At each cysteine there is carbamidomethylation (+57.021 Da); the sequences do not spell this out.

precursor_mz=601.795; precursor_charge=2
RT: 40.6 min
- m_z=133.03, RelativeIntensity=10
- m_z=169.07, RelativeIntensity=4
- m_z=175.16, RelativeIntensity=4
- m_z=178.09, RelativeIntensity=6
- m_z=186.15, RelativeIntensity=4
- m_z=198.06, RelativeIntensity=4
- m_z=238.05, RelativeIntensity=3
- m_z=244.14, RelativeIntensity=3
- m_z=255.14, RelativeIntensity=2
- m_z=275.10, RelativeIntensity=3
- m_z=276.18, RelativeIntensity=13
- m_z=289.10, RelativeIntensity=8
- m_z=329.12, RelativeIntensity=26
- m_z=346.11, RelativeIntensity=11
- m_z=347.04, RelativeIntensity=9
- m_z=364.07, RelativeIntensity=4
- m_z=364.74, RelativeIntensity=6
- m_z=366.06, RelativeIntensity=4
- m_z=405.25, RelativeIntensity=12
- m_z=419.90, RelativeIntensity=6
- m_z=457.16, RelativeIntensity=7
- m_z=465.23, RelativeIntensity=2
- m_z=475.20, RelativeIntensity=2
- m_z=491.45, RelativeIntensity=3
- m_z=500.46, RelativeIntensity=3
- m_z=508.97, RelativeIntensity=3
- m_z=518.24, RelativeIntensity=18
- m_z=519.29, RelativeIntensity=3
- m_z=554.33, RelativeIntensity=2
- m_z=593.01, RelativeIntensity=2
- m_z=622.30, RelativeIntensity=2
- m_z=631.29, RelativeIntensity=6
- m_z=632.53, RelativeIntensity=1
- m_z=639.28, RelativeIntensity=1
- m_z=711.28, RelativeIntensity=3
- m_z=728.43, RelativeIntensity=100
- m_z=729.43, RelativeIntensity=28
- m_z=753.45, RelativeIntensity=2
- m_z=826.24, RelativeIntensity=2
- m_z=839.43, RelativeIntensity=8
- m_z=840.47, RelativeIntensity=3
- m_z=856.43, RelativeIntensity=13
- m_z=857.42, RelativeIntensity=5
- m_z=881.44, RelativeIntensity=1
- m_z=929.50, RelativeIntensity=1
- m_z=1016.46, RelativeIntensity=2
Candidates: {"EGCQPILETR": 0.99}
Modifications: only the fixed ones | Monoisotopic mass: 1201.5761 Da | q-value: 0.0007 | Protein: Tetraspanin (cd63, Q6P2T9) | Precursor neutral mass: 1201.575 Da | Termini: one end was not made by the enzyme | Residues the ladder does not order: E1-G2
Assigned peaks: 169.07 is b2-18 | 175.16 is y1 | 276.18 is y2 | 329.12 is b3-18 | 347.04 is b3 | 364.74 is y6^2 | 405.25 is y3 | 457.16 is b4-18 | 475.20 is b4 | 508.97 is y8^2 | 518.24 is y4 | 519.29 is y4+i | 554.33 is b5-18 | 631.29 is y5 | 711.28 is y6-17 | 728.43 is y6 | 729.43 is y6+i | 839.43 is y7-17 | 840.47 is y7-17+i | 856.43 is y7 | 857.42 is y7+i | 1016.46 is y8

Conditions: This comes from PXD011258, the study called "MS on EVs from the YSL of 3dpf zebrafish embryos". In terms of species, the sample is from Danio rerio. The sample: material: extracellular vesicles. Proteolytic enzyme: trypsin. The spectra come from LTQ Orbitrap, and fragmentation was by HCD. Low-resolution MS/MS; allow 0.5 m/z on fragment masses.